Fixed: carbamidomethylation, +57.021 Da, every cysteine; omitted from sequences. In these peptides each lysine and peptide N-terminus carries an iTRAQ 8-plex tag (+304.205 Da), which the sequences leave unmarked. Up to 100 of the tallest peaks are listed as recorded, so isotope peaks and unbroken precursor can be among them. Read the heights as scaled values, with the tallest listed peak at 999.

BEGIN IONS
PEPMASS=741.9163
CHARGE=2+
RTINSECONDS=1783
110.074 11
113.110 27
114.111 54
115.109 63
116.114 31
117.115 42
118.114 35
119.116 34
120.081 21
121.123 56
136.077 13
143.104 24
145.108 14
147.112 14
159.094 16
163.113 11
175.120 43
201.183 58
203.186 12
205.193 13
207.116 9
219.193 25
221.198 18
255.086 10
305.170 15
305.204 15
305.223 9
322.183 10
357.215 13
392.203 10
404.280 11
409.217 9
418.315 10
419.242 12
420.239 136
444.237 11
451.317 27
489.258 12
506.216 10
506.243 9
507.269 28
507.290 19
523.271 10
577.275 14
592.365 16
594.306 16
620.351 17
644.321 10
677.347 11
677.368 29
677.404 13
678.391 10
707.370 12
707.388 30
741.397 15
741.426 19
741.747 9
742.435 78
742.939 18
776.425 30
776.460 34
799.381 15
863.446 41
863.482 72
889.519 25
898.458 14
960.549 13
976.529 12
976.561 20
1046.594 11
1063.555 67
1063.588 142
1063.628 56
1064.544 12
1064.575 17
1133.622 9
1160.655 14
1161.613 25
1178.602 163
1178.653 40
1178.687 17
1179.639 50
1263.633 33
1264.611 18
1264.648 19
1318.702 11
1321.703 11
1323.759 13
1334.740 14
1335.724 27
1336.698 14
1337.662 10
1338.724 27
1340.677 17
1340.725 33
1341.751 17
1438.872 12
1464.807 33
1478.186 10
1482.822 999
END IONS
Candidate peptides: {"DSLGVIANSFR": "near certain"}
Modifications: only the fixed ones
Calculated mass: 1481.8145 Da
Precursor mass error: +2.4 ppm
Explained intensity: 56%
Measured neutral mass: 1481.818 Da
Order not fixed by the main ion series: none
Matched peaks: parent 1482.82, y10 1063.59, b1 420.24, y8 863.48, reporter 115.11, reporter 114.11, y1 175.12, reporter 117.12, reporter 118.11, b5 776.46, reporter 119.12, reporter 116.11, y6 707.39, b4 677.37, b2 507.27, reporter 113.11, b6 889.52, y9 976.56, b3 620.35, a3 592.37, y5 594.31, y5-17 577.28, b7 960.55, internal SLGV 357.22, b2-18 489.26, y4 523.27, y2 322.18, y4-17 506.24, y3 409.22

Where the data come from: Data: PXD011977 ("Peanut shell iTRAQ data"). The sample material stems from Arachis hypogaea. Sample details: run type: fraction series; material: shell; extract: high-pH reversed-phase peptide fraction; itraq channels: mixed treatment conditions. Proteins were proteolysed with trypsin. The data come from TripleTOF 5600.